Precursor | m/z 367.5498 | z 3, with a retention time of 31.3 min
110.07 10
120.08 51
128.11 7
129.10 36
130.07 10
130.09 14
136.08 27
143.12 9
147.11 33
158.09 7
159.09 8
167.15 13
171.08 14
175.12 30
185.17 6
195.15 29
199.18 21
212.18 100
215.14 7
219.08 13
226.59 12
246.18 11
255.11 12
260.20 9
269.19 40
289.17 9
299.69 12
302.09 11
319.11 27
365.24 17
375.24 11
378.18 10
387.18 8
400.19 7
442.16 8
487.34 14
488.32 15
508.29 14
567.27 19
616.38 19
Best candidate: EELLEALKR - high
Modifications: none | Formula: C48H85N13O16 | Calculated monoisotopic mass: 1099.6237 Da | Mass error: +3.5 ppm | Matched intensity: 14% | Bond coverage: 4 of 8 | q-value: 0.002 | Observed mass: 1099.628 Da | Order not fixed by the main ion series: E1-L3, A6-K8
Marked peaks:
ion	m/z
y1	175.12
y5	616.38
y6²⁺	365.24
y4	487.34
y5-H2O²⁺	299.69
y1-NH3	158.09

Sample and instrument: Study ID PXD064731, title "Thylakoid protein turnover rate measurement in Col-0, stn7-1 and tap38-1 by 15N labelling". Sample organism: Arabidopsis thaliana. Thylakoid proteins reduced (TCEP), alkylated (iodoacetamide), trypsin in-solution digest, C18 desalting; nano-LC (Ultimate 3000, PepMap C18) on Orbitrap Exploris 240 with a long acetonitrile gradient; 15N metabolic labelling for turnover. Conditions of this sample: strain: Col-0; genotype: wild type; treatment: 15N metabolic labelling. Peptides were produced with trypsin as the protease. These are HCD spectra acquired on Orbitrap Exploris 240.